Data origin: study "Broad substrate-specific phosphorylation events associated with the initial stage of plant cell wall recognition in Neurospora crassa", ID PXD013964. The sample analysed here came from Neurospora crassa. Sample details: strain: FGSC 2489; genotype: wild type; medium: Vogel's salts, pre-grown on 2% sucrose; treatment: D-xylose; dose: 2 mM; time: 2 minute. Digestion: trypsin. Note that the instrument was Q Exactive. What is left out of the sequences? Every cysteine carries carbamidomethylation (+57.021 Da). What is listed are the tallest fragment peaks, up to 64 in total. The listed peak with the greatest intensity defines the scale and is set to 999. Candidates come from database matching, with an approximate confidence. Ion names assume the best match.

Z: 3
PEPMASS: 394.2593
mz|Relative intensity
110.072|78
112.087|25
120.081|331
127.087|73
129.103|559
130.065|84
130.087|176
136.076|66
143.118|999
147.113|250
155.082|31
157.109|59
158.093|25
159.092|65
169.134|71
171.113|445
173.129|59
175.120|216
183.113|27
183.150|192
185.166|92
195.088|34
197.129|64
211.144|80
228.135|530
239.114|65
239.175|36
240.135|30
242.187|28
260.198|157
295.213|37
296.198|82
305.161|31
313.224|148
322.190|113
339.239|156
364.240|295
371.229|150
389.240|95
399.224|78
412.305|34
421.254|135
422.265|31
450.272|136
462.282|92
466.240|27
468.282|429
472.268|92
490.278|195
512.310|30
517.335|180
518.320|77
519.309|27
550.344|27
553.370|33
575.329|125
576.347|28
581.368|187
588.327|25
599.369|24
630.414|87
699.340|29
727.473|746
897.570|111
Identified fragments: y1 +K (147.113) | y2 +I (260.198) | y3 +E (389.240) | y4 +K (517.335) | y5 +L (630.414) | y6 +P (727.473) | y6 2+ (364.240) | y8 +GI (897.570) | b2 +LG (171.113) | y1-H2O (129.103) | y1-NH3 (130.087) | y2-H2O (242.187) | y3-H2O (371.229) | a2 (143.118) | internal IP-CO (183.150) | internal IP (211.144) | internal GLG (228.135) | internal PLK (339.239) | internal PLKE (468.282) | internal PLKEI (581.368)
Proposed sequence: LGLGIPLKEIK
Match probability: 99%
Calculated mass: 1179.7591 Da; Error: -2.6 ppm; Matched intensity: 65%; Bond coverage: 8 of 10; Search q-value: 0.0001; Source protein: Multifunctional protein pyr-3 (pyr-3, Q7S8A6); Residues: 754-764; Protein's organism: Neurospora crassa; Precursor neutral mass: 1179.756 Da; Order taken from the database: L1-G2, G4-I5